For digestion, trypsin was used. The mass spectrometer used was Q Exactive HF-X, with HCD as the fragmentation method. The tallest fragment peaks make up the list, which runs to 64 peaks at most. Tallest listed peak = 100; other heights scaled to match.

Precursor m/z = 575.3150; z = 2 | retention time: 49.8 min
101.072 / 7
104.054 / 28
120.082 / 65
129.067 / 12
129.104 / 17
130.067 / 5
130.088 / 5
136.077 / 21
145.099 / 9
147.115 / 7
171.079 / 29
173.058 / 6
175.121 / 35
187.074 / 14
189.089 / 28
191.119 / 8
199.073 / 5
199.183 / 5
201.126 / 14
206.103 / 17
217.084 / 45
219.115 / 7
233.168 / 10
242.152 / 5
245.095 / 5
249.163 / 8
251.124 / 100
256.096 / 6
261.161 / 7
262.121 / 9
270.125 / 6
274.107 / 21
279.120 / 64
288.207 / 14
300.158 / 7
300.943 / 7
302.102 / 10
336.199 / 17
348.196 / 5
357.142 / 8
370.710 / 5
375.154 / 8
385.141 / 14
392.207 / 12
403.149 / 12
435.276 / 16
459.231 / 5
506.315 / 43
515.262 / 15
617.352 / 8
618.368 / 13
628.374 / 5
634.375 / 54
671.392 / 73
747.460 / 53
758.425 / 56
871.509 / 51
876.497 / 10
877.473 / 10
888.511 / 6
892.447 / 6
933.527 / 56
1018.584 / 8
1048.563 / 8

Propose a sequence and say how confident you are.
  MFLSPTLNAR (99%)

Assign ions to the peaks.
* 251.124 = a2
* 671.392 = y6
* 120.082 = imm F
* 279.120 = b2
* 758.425 = y7
* 871.509 = y8
* 175.121 = y1
* 104.054 = imm M
* 336.199 = y6++
* 201.126 = int. LS
* 392.207 = b3
* 233.168 = int. FL-CO
* 1018.584 = y9
* 261.161 = int. FL
* 348.196 = int. FLS
* 370.710 = y7-H2O++